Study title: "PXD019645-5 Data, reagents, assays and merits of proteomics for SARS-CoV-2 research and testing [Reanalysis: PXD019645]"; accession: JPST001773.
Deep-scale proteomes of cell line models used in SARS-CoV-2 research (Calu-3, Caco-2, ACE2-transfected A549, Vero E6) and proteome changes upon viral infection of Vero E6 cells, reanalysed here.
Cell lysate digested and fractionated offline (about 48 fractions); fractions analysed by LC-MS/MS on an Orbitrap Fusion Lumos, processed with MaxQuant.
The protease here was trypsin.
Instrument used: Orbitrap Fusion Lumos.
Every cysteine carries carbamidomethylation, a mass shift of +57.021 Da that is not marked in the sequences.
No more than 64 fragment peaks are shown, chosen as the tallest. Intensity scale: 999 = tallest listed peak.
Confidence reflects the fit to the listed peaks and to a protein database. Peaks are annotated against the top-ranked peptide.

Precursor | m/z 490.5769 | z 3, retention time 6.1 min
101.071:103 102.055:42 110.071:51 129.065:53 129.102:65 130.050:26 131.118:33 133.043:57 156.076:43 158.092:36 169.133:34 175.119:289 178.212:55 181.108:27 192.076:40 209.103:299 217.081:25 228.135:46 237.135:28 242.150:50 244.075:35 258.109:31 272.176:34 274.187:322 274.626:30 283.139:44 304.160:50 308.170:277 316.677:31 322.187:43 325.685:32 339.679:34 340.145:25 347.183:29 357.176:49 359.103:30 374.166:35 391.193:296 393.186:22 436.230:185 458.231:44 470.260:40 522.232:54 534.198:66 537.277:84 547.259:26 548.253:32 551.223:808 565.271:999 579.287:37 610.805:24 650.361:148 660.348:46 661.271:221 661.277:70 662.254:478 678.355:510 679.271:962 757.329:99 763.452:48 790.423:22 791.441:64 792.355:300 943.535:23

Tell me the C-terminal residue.
It is arginine (R).

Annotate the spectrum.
{"y1": 175.119, "y2": 304.160, "y3": 391.193, "y4": 551.223, "y5": 679.271, "y5^2": 340.145, "y6": 792.355, "b2": 209.103, "b3": 308.170, "b4": 436.230, "b5": 565.271, "b5^2": 283.139, "b6": 678.355, "b6^2": 339.679, "b7": 791.441, "y1-17": 158.092, "y3-17": 374.166, "y4-17": 534.198, "y5-18": 661.271, "y5-17": 662.254, "b5-18": 547.259, "b5-17": 548.253, "b5-17^2": 274.626, "b6-18": 660.348, "a2": 181.108, "a5": 537.277, "a6": 650.361, "internal SE": 217.081, "internal VQ": 228.135, "internal HV": 237.135, "internal LQ": 242.150, "internal QE": 258.109, "internal VQE": 357.176, "internal VQEL": 470.260, "Imm-Q": 101.071, "Imm-E": 102.055, "Imm-H": 110.071, "Imm-C(cam)": 133.043}

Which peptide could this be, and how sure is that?
* AHVQELLQCSER (very high, 99%)

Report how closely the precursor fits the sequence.
The error is -0.3 ppm relative to the theoretical m/z of 490.5770.

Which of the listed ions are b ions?
b2, b3, b4, b5, b6 and b7.